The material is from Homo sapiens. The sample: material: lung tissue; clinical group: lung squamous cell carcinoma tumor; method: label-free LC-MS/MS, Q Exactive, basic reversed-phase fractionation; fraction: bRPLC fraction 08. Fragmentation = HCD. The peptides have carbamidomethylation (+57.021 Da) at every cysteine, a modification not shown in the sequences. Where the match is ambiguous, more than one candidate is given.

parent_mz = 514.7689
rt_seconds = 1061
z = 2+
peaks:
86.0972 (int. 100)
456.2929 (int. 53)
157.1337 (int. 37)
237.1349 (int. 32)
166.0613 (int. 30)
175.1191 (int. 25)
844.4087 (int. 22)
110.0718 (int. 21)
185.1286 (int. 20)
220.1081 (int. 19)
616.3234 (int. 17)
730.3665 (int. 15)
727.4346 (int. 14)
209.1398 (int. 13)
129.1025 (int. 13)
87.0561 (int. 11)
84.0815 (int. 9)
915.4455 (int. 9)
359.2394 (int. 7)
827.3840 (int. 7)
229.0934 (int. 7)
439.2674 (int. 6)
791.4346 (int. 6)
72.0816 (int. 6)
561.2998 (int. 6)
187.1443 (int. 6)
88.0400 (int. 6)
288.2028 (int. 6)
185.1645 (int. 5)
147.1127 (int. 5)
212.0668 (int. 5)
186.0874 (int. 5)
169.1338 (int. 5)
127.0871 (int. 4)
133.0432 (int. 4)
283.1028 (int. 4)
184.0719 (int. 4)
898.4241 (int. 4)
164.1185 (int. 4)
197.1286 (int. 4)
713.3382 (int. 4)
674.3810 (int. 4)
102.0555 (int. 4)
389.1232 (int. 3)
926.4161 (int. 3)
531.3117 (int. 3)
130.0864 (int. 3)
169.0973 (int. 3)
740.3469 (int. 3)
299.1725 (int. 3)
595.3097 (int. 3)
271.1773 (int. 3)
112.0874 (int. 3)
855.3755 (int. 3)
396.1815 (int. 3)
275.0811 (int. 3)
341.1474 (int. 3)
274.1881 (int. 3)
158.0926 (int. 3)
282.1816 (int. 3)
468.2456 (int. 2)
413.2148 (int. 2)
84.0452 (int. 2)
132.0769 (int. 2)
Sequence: LANNCPALR
Match confidence: 99%
Could also be: none
Molecular formula: C42H73N15O13S
Theoretical neutral mass: 1027.5233 Da
Mass error: -0.1 ppm
Matched intensity: 59%
Bonds covered: 8 of 8
Residues whose order the peaks leave open: none
Fragment annotation: [(86.0972, "immonium L/I"), (87.0561, "immonium N"), (112.0874, "immonium R-NH3"), (133.0432, "immonium C(cam)"), (157.1337, "a2"), (158.0926, "y1-NH3"), (169.0973, "PA internal"), (175.1191, "y1"), (185.1286, "b2"), (186.0874, "AN internal"), (229.0934, "NN internal"), (271.1773, "a3"), (275.0811, "NC internal"), (282.1816, "PAL internal"), (288.2028, "y2"), (299.1725, "b3"), (359.2394, "y3"), (389.1232, "NNC internal"), (413.2148, "b4"), (439.2674, "y4-NH3"), (456.2929, "y4"), (616.3234, "y5"), (713.3382, "y6-NH3"), (730.3665, "y6"), (827.3840, "y7-NH3"), (844.4087, "y7"), (898.4241, "y8-NH3"), (915.4455, "y8")]